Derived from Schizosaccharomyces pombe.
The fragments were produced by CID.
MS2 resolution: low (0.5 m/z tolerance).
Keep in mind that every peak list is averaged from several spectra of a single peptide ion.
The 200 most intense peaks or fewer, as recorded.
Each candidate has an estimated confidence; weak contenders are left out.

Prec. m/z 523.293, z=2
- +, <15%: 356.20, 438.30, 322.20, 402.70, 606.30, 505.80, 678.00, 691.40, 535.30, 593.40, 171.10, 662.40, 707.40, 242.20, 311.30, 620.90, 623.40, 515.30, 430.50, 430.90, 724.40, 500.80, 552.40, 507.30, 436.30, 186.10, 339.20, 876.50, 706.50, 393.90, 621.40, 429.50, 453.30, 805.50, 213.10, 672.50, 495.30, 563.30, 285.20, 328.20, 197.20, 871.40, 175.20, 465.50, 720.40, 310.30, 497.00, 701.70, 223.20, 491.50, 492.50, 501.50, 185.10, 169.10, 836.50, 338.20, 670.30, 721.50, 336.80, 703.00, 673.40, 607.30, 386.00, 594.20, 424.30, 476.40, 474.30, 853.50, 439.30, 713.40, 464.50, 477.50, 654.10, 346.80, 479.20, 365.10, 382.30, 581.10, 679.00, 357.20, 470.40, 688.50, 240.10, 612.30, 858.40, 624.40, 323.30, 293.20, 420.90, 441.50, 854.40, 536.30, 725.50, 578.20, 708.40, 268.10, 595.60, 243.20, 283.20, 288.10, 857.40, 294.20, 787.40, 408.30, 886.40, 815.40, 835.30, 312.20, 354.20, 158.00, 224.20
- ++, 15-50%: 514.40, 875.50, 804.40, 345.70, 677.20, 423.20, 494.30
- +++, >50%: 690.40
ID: GIANPVATFR (99%)
Formula: C47H76N14O13 | Share of listed intensity explained: 72% | Cleavages seen: 7 of 9 | Source protein: Homoisocitrate dehydrogenase (lys12, O14104) | Protein positions: 298-307 | Species: Schizosaccharomyces pombe
Identified fragments: 690.40 y6 | 514.40 parent-H2O 2+ | 875.50 y8 | 804.40 y7 | 345.70 y6 2+ | 423.20 y3 | 494.30 y4 | 356.20 b4 | 438.30 y8 2+ | 322.20 y2 | 402.70 y7 2+ | 606.30 b7-NH3 | 691.40 y6 isotope | 535.30 b6-NH3 | 593.40 y5 | 171.10 b2 | 707.40 b8-NH3 | 242.20 b3 | 623.40 b7 | 724.40 b8 | 552.40 b6 | 436.30 b5-NH3 | 339.20 b4-NH3 | 876.50 y8 isotope | 706.50 b8-H2O | 453.30 b5 | 805.50 y7 isotope | 495.30 y4 isotope | 607.30 b7-NH3 isotope | 424.30 y3 isotope | 357.20 b4 isotope | 624.40 b7 isotope | 536.30 b6-NH3 isotope | 725.50 b8 isotope | 708.40 b8-NH3 isotope